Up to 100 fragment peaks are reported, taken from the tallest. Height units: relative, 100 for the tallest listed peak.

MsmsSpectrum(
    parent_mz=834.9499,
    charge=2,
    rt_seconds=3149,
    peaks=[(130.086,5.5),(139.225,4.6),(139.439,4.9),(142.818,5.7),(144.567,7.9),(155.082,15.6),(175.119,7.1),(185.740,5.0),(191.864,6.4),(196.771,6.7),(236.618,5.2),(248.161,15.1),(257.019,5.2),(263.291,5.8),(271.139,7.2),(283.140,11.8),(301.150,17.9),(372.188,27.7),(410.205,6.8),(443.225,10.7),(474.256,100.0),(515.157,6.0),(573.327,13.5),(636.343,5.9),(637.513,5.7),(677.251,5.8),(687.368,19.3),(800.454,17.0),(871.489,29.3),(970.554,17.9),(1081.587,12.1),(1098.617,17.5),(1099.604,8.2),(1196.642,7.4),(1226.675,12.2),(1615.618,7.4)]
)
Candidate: ATQAAQQVALNVPETK, near certain, 99%
Formula: C71H121N21O25
Error: +0.6 ppm
Explained intensity: 75%
Bonds covered: 11 of 15
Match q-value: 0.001
Peptide ends: one end was not made by the enzyme
Residues the ladder does not order: A1-Q3, P13-E14, T15-K16
Peak identities:
| m/z | ion |
|---|---|
| 474.256 | y4 |
| 871.489 | y8 |
| 372.188 | b4 |
| 687.368 | y6 |
| 301.150 | b3 |
| 970.554 | y9 |
| 1098.617 | y10 |
| 800.454 | y7 |
| 155.082 | b2-H2O |
| 248.161 | y2 |
| 573.327 | y5 |
| 1226.675 | y11 |
| 1081.587 | y10-NH3 |
| 283.140 | b3-H2O |
| 443.225 | b5 |
| 271.139 | internal QAA |
| 130.086 | y1-NH3 |

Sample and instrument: The sample under study is from Dicentrarchus labrax. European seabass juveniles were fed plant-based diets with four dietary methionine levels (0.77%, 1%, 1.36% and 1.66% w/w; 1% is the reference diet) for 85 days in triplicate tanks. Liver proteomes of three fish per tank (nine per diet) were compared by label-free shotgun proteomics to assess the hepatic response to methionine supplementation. Experimental condition: material: liver; time: 85 days of feeding. Peptides were generated by digestion with trypsin. Recorded on Q Exactive.